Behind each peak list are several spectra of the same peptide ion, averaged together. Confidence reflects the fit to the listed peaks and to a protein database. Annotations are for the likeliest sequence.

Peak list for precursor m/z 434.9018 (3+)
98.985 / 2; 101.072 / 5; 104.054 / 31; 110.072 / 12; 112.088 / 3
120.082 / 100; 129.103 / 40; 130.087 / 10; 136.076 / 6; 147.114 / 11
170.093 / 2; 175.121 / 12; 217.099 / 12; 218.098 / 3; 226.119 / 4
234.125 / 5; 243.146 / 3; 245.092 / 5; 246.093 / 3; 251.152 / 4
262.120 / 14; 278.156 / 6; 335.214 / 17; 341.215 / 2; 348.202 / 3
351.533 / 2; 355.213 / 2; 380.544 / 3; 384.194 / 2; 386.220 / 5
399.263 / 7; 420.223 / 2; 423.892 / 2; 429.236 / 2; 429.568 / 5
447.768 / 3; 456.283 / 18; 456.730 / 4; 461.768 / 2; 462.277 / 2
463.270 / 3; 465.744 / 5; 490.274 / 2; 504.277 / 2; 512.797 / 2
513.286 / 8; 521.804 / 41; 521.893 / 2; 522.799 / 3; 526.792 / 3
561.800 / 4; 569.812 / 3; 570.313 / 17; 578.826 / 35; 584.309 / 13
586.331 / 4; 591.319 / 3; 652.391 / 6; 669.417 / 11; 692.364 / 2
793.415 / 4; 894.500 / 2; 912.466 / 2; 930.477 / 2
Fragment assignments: 147.114 -> y1; 278.156 -> y2; 462.277 -> y4; 591.319 -> y5; 692.364 -> y6; 793.415 -> y7; 930.477 -> y8; 465.744 -> y8++; 586.331 -> y10++; 912.466 -> b8; 456.730 -> b8++; 513.286 -> b9++; 129.103 -> y1-H2O; 130.087 -> y1-NH3; 355.213 -> b3-H2O; 504.277 -> b9-H2O++; 429.236 -> precursor-NH3+++; 104.054 -> imm(M); 110.072 -> imm(H)
ID: MKIHTTEALMK, near certain
Bonds covered: 9 of 10 | Protein's organism: Escherichia coli | Order not shown by the fragments: K2-I3

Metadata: The sample was sourced from Escherichia coli. Precursor fragmentation: HCD.